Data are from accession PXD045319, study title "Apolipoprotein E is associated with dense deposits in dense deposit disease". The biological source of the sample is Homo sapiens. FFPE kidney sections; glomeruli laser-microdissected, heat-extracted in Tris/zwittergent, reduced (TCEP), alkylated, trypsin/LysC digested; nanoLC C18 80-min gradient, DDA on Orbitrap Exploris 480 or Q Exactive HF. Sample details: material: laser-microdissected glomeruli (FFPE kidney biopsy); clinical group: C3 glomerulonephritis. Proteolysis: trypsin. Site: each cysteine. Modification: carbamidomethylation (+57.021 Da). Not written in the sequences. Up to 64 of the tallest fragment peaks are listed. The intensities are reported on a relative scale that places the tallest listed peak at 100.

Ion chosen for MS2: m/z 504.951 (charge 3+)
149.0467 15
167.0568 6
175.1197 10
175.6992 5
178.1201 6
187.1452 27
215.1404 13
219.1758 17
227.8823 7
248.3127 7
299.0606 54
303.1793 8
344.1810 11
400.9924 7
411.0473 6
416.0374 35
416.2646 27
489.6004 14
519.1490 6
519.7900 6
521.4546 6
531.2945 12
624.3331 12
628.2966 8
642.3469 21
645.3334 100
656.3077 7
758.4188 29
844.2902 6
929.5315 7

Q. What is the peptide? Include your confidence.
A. TLELQGLINDLQR (confidence 99%)

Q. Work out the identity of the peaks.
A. y1 = 175.1197, a2 = 187.1452, b2 = 215.1404, y2 = 303.1793, b3 = 344.1810, y3 = 416.2646, y9-H2O++ = 519.7900, y4 = 531.2945, b6-H2O = 624.3331, b6 = 642.3469, y5 = 645.3334, y6 = 758.4188